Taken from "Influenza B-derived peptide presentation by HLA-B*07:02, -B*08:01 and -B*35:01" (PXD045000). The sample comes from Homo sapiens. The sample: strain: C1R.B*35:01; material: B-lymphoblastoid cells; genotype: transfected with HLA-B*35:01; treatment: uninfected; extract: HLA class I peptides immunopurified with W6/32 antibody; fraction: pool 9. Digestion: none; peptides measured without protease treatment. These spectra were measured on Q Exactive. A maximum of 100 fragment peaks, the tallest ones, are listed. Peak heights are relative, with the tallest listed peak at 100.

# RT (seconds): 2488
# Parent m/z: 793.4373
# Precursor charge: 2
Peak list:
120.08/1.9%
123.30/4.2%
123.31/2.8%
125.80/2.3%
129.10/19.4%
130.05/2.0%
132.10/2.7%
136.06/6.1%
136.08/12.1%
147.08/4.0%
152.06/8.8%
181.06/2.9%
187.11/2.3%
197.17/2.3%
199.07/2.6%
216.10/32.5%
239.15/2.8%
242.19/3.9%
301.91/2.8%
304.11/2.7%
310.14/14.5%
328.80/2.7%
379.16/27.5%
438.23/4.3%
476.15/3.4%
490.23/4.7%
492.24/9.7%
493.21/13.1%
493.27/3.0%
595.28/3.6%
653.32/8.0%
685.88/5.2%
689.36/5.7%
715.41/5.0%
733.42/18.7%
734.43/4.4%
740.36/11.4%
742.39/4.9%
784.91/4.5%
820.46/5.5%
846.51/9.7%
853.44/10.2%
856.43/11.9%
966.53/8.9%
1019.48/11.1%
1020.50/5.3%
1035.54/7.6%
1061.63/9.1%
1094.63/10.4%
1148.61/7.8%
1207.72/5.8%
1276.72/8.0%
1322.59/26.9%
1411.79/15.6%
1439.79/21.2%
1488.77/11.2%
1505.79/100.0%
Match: SQYLKLLSSQKYQ - high, 99%
Mods: none
Formula: C72H116N18O22
Backbone bonds with an ion: 10 of 12
Organism: Homo sapiens
Observed mass: 1584.860 Da
Stretches of unproven order: S1-Q2, S9-Q10
Explained peaks:
m/z 130.05: y1-NH3
m/z 136.08: immonium Y
m/z 147.08: y1
m/z 199.07: b2-NH3
m/z 216.10: b2
m/z 242.19: int(LK)
m/z 310.14: y2
m/z 379.16: b3
m/z 438.23: y3
m/z 492.24: b4
m/z 653.32: y5
m/z 685.88: y11++
m/z 715.41: b6-H2O
m/z 733.42: b6
m/z 740.36: y6
m/z 784.91: p-NH3++
m/z 846.51: b7
m/z 853.44: y7
m/z 966.53: y8
m/z 1094.63: y9
m/z 1207.72: y10
m/z 1276.72: b11
m/z 1411.79: a12
m/z 1439.79: b12